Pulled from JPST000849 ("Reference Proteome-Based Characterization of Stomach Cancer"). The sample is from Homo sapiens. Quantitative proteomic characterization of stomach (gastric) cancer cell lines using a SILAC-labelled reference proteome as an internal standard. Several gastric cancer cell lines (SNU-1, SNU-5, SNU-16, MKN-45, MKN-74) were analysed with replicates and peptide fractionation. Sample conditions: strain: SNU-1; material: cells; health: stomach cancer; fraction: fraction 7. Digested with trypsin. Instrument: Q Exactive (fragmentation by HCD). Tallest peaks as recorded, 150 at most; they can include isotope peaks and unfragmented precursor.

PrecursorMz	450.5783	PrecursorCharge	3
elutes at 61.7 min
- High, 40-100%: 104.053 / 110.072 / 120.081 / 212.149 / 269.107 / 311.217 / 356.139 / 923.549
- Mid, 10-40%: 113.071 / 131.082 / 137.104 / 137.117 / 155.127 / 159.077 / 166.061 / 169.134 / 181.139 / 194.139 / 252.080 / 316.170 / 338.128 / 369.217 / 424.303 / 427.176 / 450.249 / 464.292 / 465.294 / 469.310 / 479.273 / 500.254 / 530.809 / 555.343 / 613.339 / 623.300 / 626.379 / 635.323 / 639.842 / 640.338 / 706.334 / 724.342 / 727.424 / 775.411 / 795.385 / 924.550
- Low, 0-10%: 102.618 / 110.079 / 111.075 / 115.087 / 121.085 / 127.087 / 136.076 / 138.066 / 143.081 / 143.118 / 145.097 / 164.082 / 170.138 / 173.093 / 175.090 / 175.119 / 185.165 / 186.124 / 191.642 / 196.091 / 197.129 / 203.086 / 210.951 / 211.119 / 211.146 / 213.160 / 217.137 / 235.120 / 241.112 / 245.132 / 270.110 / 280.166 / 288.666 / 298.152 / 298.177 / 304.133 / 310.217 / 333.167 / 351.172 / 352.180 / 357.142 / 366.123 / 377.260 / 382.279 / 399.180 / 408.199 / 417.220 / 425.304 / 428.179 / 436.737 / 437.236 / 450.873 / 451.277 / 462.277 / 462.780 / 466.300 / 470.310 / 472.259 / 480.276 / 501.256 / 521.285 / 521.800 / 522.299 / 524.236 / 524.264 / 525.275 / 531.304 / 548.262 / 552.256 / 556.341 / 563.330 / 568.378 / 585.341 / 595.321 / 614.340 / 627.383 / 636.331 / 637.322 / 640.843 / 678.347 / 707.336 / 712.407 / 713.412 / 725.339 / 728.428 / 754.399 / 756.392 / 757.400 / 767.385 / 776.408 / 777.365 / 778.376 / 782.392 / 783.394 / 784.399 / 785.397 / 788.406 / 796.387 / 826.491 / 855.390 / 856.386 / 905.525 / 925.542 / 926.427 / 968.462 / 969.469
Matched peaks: 155.127 y1 +K(+8.01); 212.149 y2 +G; 311.217 y3 +V; 424.303 y4 +L; 555.343 y5 +M; 626.379 y6 +A; 727.424 y7 +T; 826.491 y8 +V; 923.549 y9 +P; 462.277 y9++; 530.809 y10++ +H; 639.842 y12++ +SM; 159.077 b2 +AS; 427.176 b4 +MH; 524.236 b5 +P; 623.300 b6 +V; 724.342 b7 +T; 795.385 b8 +A; 926.427 b9 +M; 137.117 y1-H2O; 194.139 y2-H2O; 905.525 y9-H2O; 521.800 y10-H2O++; 706.334 b7-H2O; 777.365 b8-H2O; 131.082 a2; 399.180 a4; 767.385 a8; 145.097 TA-CO internal; 169.134 PV-CO internal; 173.093 TA internal; 175.090 AM-CO internal; 185.165 LV-CO internal; 197.129 PV internal; 203.086 AM internal; 213.160 LV internal; 217.137 ML-CO internal; 235.120 HP internal; 241.112 MH-CO internal; 245.132 ML internal; 269.107 MH internal; 280.166 PVT-H2O internal; 298.177 PVT internal; 304.133 TAM internal; 316.170 AML internal; 338.128 SMH-H2O internal; 356.139 SMH internal; 369.217 PVTA internal; 417.220 TAML internal; 500.254 PVTAM internal; 613.339 PVTAML internal; 104.053 immonium M; 110.072 immonium H; 111.075 immonium H isotope; 170.138 PV-CO internal isotope; 270.110 MH internal isotope; 357.142 SMH internal isotope; 425.304 y4 isotope; 428.179 b4 isotope; 462.780 y9++ isotope; 501.256 PVTAM internal isotope; 522.299 y10-H2O++ isotope; 556.341 y5 isotope; 614.340 PVTAML internal isotope; 627.383 y6 isotope; 640.338 y12++ isotope; 640.843 y12++ 2nd isotope; 707.336 b7-H2O isotope; 725.339 b7 isotope; 728.428 y7 isotope; 796.387 b8 isotope; 924.550 y9 isotope
ID: ASMHPVTAMLVGK(+8.01)
How sure: near certain
Elemental formula: C52[13C]6H100N14[15N]2O16S2
Intensity explained: 66%
Bonds covered: 12 of 12
Source protein: Leukotriene A-4 hydrolase (LTA4H, P09960)
Position in protein: 594-606
Order not fixed by the main ion series: none